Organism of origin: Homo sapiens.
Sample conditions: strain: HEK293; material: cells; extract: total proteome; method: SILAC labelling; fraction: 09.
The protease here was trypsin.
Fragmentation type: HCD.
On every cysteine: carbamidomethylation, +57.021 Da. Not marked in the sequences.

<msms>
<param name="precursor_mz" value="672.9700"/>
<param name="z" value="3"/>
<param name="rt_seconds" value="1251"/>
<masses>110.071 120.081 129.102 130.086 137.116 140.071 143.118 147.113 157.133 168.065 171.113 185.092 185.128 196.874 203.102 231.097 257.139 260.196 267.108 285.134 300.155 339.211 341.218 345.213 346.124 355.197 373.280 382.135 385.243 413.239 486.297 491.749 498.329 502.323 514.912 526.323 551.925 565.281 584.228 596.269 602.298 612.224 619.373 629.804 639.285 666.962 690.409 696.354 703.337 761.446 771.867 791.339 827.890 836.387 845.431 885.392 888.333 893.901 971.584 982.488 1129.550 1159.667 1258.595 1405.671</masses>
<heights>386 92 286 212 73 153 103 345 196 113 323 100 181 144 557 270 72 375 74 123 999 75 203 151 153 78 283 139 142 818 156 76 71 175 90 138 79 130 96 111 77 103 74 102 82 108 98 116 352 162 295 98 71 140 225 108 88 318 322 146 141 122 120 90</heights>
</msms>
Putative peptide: TEDEHFEFHSRPCPTK
Chance of being right: 99%
Alternative assignments: none
PTMs: only the fixed ones | Intensity explained: 48% | Backbone bonds with an ion: 12 of 15 | Source protein: Targeting protein for Xklp2 (TPX2, Q9ULW0) | Protein's organism: Homo sapiens | Measured neutral mass: 2015.888 Da
What each peak is:
ion	m/z
Imm-H	110.071
Imm-F	120.081
y1-H2O+	129.102
y1-NH3+	130.086
y1+	147.113
a2+	203.102
b2+	231.097
int. HF-CO	257.139
int. EH	267.108
int. HF	285.134
y3+	345.213
b3+	346.124
int. DEH	382.135
y8++	491.749
y9++	565.281
a5+	584.228
y14+++	596.269
y5+	602.298
b5+	612.224
y10++	629.804
y15+++	639.285
p-H2O+++	666.962
y11++	703.337
y12++	771.867
y13++	836.387
y7+	845.431
y14-NH3++	885.392
b7+	888.333
y14++	893.901
y8+	982.488
y9+	1129.550
y10+	1258.595
y11+	1405.671